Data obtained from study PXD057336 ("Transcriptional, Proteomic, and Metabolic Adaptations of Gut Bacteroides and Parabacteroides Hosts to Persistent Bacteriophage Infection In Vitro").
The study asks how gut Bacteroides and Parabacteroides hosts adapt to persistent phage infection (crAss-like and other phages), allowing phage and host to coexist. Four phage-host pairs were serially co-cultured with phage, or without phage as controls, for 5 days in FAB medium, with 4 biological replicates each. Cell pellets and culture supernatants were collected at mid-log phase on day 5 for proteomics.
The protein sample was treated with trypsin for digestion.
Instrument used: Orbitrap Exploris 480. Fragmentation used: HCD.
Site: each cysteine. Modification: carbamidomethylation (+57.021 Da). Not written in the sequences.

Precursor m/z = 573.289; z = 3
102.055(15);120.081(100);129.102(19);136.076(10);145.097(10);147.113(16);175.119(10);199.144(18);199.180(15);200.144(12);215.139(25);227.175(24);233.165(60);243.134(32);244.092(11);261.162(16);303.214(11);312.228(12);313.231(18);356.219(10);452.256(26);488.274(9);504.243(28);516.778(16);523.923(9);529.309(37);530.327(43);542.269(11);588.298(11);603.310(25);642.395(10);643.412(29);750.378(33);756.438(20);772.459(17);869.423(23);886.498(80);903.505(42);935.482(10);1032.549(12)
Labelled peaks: 120.081 -> F immonium, 750.378 -> y7, 504.243 -> y5, 603.310 -> y6, 869.423 -> b8, 129.102 -> y1-H2O, 147.113 -> y1, 102.055 -> E immonium, 244.092 -> int DGA, 542.269 -> b5
Possible identities:
1) GIHFSPTEVFVNDGAK, 0.85
2) none of these, 0.15
Modified residues: none | Chemical formula: C78H116N20O24 | Theoretical neutral mass: 1716.8471 Da | Matched intensity: 30% | Bonds covered: 6 of 15 | Species: Bacteroides intestinalis | Residues whose order the peaks leave open: G1-S5, P6-E8, N12-A15
Looks chimeric with: FLNEIGGGIVK [z=2] - 530.327 -> y6, 643.412 -> y7, 772.459 -> y8, 886.498 -> y9